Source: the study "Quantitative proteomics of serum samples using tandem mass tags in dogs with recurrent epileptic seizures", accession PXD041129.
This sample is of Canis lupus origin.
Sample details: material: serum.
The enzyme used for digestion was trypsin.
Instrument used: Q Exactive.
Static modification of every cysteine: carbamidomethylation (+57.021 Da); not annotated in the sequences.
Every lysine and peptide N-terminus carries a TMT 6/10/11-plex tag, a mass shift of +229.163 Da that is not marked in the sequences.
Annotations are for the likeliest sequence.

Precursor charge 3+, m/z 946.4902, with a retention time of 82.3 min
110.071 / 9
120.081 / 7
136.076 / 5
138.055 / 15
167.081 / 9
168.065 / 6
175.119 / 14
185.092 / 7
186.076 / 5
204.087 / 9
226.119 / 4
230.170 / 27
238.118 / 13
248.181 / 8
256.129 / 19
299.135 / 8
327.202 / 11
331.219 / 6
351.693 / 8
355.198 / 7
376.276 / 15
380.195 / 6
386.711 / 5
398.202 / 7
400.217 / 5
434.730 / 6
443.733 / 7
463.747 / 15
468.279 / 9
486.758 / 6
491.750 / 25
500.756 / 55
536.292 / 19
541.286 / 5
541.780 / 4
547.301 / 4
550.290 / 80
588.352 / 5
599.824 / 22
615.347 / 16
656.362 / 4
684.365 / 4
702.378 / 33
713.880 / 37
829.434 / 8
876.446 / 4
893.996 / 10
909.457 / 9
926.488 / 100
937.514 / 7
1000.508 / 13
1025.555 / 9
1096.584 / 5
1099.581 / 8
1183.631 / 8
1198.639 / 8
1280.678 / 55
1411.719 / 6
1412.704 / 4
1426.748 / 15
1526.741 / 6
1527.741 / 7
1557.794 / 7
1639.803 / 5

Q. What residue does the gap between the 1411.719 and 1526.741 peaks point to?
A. The gap is 115.022, which matches aspartate (D), residue mass 115.027.

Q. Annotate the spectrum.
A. 175.12 y1+, 547.30 y5+, 386.71 y7++, 829.43 y8+, 926.49 y9+, 463.75 y9++, 1025.56 y10+, 1096.58 y11+, 1183.63 y12+, 1280.68 y13+, 1411.72 y14+, 1526.74 y15+, 331.22 b1+, 468.28 b2+, 615.35 b3+, 702.38 b4+, 351.69 b4++, 400.22 b5++, 443.73 b6++, 1000.51 b7+, 500.76 b7++, 1099.58 b8+, 550.29 b8++, 1198.64 b9+, 599.82 b9++, 656.36 b10++, 1426.75 b11+, 713.88 b11++, 1557.79 b12+, 909.46 y9-NH3+, 684.37 b4-H2O+, 434.73 b6-H2O++, 491.75 b7-H2O++, 541.29 b8-H2O++, 541.78 b8-NH3++, 167.08 internal SP-H2O, 185.09 internal SP, 226.12 internal PQ, 238.12 internal PSA-H2O, 256.13 internal PSA, 299.14 internal PSN, 355.20 internal PSAV, 380.20 internal PGPQ, 398.20 internal PSNV, 110.07 H immonium, 120.08 F immonium, 230.17 intact tag, 1527.74 y15+ M+1

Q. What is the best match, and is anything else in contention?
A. THFSPSNVVLDMPSAVPGPQMGALR [99%]

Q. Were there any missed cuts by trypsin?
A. Count: 0.

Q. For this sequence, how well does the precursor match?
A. Computed m/z 946.4928, giving -2.8 ppm error.

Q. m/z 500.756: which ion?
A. m/z 500.756 is labelled b7++, which refers to the first 7 residues (THFSPSN), charge 2+.

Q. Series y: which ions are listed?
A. y1, y5, y7, y8, y9, y10, y11, y12, y13, y14 and y15.